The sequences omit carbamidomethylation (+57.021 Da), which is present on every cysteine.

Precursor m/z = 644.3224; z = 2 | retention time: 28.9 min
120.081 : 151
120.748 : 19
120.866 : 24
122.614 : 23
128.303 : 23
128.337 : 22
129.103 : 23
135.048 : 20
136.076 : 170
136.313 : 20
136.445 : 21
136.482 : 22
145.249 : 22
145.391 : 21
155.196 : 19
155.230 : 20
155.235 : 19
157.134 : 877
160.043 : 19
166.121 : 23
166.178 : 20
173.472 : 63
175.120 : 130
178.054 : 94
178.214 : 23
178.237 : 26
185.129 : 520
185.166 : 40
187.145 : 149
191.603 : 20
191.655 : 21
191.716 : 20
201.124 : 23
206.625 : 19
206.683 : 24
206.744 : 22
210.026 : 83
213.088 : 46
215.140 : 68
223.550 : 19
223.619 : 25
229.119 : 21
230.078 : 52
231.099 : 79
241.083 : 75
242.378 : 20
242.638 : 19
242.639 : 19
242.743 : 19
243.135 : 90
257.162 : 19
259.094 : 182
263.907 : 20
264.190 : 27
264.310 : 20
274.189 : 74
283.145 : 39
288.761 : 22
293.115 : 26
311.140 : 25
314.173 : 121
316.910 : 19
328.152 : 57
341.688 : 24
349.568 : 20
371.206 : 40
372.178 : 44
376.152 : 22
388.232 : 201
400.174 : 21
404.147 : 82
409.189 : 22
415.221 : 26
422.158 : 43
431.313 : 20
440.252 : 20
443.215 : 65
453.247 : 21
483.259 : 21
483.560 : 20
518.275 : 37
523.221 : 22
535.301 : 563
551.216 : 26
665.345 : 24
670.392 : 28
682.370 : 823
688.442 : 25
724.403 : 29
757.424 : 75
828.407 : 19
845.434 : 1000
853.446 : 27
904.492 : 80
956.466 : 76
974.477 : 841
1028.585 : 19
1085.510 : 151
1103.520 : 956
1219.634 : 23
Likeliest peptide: ALEEYFFNVR
Estimated confidence: 99%
PTMs: none
Formula: C61H86N14O17
Explained intensity: 80%
Cleavages seen: 8 of 9
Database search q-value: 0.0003
Order not shown by the fragments: A1-L2
Fragment ions:
  120.081 imm F
  136.076 imm Y
  157.134 a2
  175.120 y1
  185.129 b2
  215.140 int. LE-28
  231.099 int. EE-28
  241.083 int. EE-18
  243.135 int. LE
  257.162 y2-17
  259.094 int. EE
  274.189 y2
  283.145 int. YF-28
  293.115 int. EY
  311.140 int. YF
  314.173 b3
  341.688 y5(2+)
  371.206 y3-17
  372.178 int. LEE
  388.232 y3
  404.147 int. EEY-18
  409.189 int. FFN
  415.221 a4
  422.158 int. EEY
  443.215 b4
  518.275 y4-17
  535.301 y4
  665.345 y5-17
  682.370 y5
  828.407 y6-17
  845.434 y6
  956.466 y7-18
  974.477 y7
  1085.510 y8-18
  1103.520 y8

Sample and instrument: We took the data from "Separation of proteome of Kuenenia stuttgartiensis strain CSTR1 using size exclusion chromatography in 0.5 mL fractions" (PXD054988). Sample species: Candidatus Kuenenia stuttgartensis. Experimental condition: run type: fraction series; strain: CSTR1; material: cell extract; extract: size exclusion fraction F3 (0.5 mL); fraction: F3. Digest: trypsin. Note that the data were acquired on Orbitrap Fusion with HCD fragmentation.